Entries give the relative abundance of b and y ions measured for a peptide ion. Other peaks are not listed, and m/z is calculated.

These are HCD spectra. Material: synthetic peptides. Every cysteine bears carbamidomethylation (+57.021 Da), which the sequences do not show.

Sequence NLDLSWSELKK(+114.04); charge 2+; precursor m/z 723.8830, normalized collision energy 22
228.134 57 <b2>
261.156 31 <y1>
343.161 41 <b3>
389.251 17 <y2>
456.245 38 <b4>
502.335 17 <y3>
543.277 27 <b5>
610.320 22 <y9^2+>
631.377 17 <y4>
666.862 37 <y10^2+>
718.409 59 <y5>
729.357 12 <b6>
904.489 56 <y6>
945.431 9 <b8>
991.521 100 <y7>
1058.515 13 <b9>
1104.605 47 <y8>
1186.610 14 <b10>
1219.632 71 <y9>

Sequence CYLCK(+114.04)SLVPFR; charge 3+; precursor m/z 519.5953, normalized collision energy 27
175.119 5 <y1>
210.124 12 <y3^2+>
259.658 2 <y4^2+>
324.101 12 <b2>
419.240 100 <y3>
420.181 3 <b5^2+>
437.185 13 <b3>
463.697 2 <b6^2+>
480.785 3 <y7^2+>
518.309 37 <y4>
520.239 5 <b7^2+>
560.800 5 <y8^2+>
569.773 2 <b8^2+>
597.216 9 <b4>
617.342 7 <y9^2+>
631.393 16 <y5>
718.425 16 <y6>
839.354 2 <b5>
926.386 5 <b6>
1039.470 7 <b7>
1138.538 2 <b8>

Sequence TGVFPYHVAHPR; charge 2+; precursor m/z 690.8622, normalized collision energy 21
159.076 3 <b2>
175.119 2 <y1>
258.145 49 <b3>
272.172 30 <y2>
358.701 3 <y6^2+>
405.213 20 <b4>
409.231 17 <y3>
480.268 18 <y4>
488.759 100 <y8^2+>
502.266 4 <b5>
562.293 92 <y9^2+>
579.336 13 <y5>
611.828 14 <y10^2+>
640.338 6 <y11^2+>
665.329 4 <b6>
716.395 14 <y6>
802.388 7 <b7>
879.458 7 <y7>
901.457 11 <b8>
972.494 9 <b9>
976.511 76 <y8>
1109.553 17 <b10>
1123.580 10 <y9>

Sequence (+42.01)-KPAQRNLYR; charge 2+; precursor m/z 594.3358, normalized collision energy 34
171.113 30 <b1>
175.119 100 <y1>
268.166 10 <b2>
338.182 11 <y2>
339.203 3 <b3>
361.209 1 <y5^2+>
425.238 3 <y6^2+>
425.748 3 <b7^2+>
451.266 6 <y3>
460.757 2 <y7^2+>
467.261 1 <b4>
507.280 2 <b8^2+>
509.283 91 <y8^2+>
565.309 21 <y4>
623.362 6 <b5>
721.410 2 <y5>
737.405 3 <b6>
849.469 2 <y6>
850.489 6 <b7>
920.506 2 <y7>
1013.553 16 <b8>
1017.559 4 <y8>

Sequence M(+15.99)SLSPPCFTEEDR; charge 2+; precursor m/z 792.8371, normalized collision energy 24
175.119 2 <y1>
235.075 28 <b2>
290.146 2 <y2>
348.159 30 <b3>
419.188 2 <y3>
435.191 37 <b4>
527.219 2 <y8^2+>
532.244 2 <b5>
548.231 2 <y4>
575.745 97 <y9^2+>
619.261 7 <y10^2+>
649.279 4 <y5>
675.803 1 <y11^2+>
796.347 3 <y6>
936.395 1 <b8>
956.378 2 <y7>
1053.431 15 <y8>
1150.483 100 <y9>
1237.515 41 <y10>
1350.599 6 <y11>
1437.631 1 <y12>

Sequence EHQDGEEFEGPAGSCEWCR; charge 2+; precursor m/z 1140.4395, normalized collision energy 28
175.119 8 <y1>
267.109 38 <b2>
335.150 23 <y2>
395.167 31 <b3>
510.194 23 <b4>
521.229 15 <y3>
650.271 8 <y4>
696.258 23 <b6>
810.302 8 <y5>
825.301 23 <b7>
897.334 8 <y6>
954.356 54 <y7>
972.369 15 <b8>
1007.389 31 <y17^2+>
1075.918 23 <y18^2+>
1101.412 46 <b9>
1122.446 77 <y9>
1158.433 15 <b10>
1179.467 100 <y10>
1308.510 38 <y11>
1455.578 8 <y12>

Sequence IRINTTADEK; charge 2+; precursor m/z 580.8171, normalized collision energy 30
147.113 23 <y1>
270.192 4 <b2>
276.155 44 <y2>
391.182 6 <y3>
443.243 2 <b8^2+>
462.219 3 <y4>
497.319 3 <b4>
598.367 2 <b5>
699.415 5 <b6>
770.452 11 <b7>
778.358 2 <y7>
885.479 100 <b8>
891.442 5 <y8>
1014.521 27 <b9>

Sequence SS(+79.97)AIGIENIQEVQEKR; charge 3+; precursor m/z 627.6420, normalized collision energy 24
175.119 1 <y1>
255.038 2 <b2>
303.214 2 <y2>
326.075 3 <b3>
439.159 4 <b4>
515.288 1 <y8^2+>
560.315 2 <y4>
572.309 4 <y9^2+>
609.264 2 <b6>
636.831 19 <y10^2+>
659.383 2 <y5>
693.373 10 <y11^2+>
721.884 100 <y12^2+>
778.426 27 <y13^2+>
788.426 3 <y6>
813.944 8 <y14^2+>
916.485 4 <y7>

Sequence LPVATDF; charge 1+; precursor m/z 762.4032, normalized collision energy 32
166.086 8 <y1>
211.144 100 <b2>
281.113 30 <y2>
310.213 62 <b3>
381.250 64 <b4>
453.198 10 <y4>
482.297 16 <b5>
597.324 38 <b6>
649.319 55 <y6>

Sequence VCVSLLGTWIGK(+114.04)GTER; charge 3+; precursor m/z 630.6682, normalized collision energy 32
175.119 4 <y1>
260.106 41 <b2>
304.162 3 <y2>
352.688 3 <y5^2+>
359.175 4 <b3>
381.199 3 <y6^2+>
405.209 3 <y3>
437.741 7 <y7^2+>
446.207 2 <b4>
462.231 21 <y4>
530.780 3 <y8^2+>
559.291 2 <b5>
581.304 3 <y9^2+>
609.815 4 <y10^2+>
666.357 7 <y11^2+>
672.375 2 <b6>
704.369 11 <y5>
722.899 2 <y12^2+>
729.396 2 <b7>
743.398 2 <b13^2+>
761.390 100 <y6>
766.415 6 <y13^2+>
815.949 2 <y14^2+>
830.444 2 <b8>
874.474 44 <y7>
895.965 2 <y15^2+>
1060.553 24 <y8>
1161.601 10 <y9>
1218.623 33 <y10>
1331.707 9 <y11>
1444.791 1 <y12>
1531.823 2 <y13>

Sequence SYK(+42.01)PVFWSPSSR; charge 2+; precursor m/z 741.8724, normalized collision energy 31
175.119 2 <y1>
251.103 4 <b2>
421.208 23 <b3>
446.236 6 <y4>
531.772 4 <y9^2+>
533.268 9 <y5>
616.825 10 <y10^2+>
617.329 3 <b5>
719.347 11 <y6>
866.416 16 <y7>
965.484 5 <y8>
1062.537 100 <y9>
1232.642 4 <y10>

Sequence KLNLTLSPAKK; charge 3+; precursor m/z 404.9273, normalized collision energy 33
147.113 15 <y1>
222.152 38 <y4^2+>
242.186 4 <b2>
265.668 15 <y5^2+>
275.208 37 <y2>
285.684 4 <b5^2+>
346.245 26 <y3>
356.229 22 <b3>
385.742 1 <b7^2+>
443.298 100 <y4>
469.313 27 <b4>
530.330 51 <y5>
542.840 1 <y10^2+>
570.361 30 <b5>
643.414 18 <y6>
683.445 15 <b6>
744.461 5 <y7>

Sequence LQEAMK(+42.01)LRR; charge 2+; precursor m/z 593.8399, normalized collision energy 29
175.119 78 <y1>
242.150 60 <b2>
371.193 19 <b3>
408.747 100 <y6^2+>
442.230 7 <b4>
473.269 44 <y7^2+>
537.298 31 <y8^2+>
816.487 8 <y6>
945.530 54 <y7>
1012.561 55 <b8>